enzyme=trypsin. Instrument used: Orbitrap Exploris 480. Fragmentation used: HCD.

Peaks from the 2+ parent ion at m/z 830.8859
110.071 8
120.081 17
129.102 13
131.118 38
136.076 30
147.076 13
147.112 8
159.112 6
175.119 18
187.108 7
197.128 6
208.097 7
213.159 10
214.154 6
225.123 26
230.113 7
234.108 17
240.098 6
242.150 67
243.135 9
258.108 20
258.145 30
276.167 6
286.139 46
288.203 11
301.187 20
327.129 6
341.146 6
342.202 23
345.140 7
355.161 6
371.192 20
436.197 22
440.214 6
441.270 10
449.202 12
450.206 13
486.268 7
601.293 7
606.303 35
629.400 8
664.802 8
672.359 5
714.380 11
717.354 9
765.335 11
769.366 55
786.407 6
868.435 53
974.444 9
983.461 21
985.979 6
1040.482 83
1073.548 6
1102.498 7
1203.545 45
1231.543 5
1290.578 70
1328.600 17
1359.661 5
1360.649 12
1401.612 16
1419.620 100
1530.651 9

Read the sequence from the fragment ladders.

With a charge of 2+, the precursor at m/z 830.8859 amounts to 1659.757 Da as a neutral molecule.

y series | from C-terminus | start H2O + H+ (19.018):
y1 175.119: +156.101 = R
y2 276.167: +101.048 = T
y3 436.197: +160.030 = C(+57.02)
y5 606.303: +170.106 = perhaps A + V, or G + L/I (order unknown)
y6 769.366: +163.063 = Y
y7 868.435: +99.069 = V
y8 983.461: +115.026 = D
y9 1040.482: +57.021 = G
y10 1203.545: +163.063 = Y
y11 1290.578: +87.033 = S
y12 1419.620: +129.042 = E
From the last y ion up to MH+: 241.14 = perhaps L/I + Q (order unknown)

The b ladder begins at 1.007 (a proton) and is read from the N-terminus:
b2 242.150: +241.143 = perhaps L/I + Q (order unknown)
b3 371.192: +129.042 = E

That gives (241.143 Da)ESYGDVY(170.106 Da)C(cam)TR; these steps do not settle the rest.

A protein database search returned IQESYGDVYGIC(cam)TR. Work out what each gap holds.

241.143 Da is IQ, whose residues add up to 241.143.
170.106 Da is GI, whose residues add up to 170.106.
Peptide mass: 1659.756 Da (calculated).

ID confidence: high, 99%
Assigned peaks:
136.076	immonium Y
175.119	y1
214.154	a2
225.123	b2-NH3
230.113	internal-QE-CO
240.098	internal-QE-H2O
242.150	b2
258.108	internal-QE
276.167	y2
327.129	internal-QES-H2O
345.140	internal-QES
371.192	b3
436.197	y3
440.214	b4-H2O
606.303	y5
765.335	y13-H2O(2+)
769.366	y6
868.435	y7
983.461	y8
1040.482	y9
1203.545	y10
1290.578	y11
1401.612	y12-H2O
1419.620	y12
1530.651	y13-NH3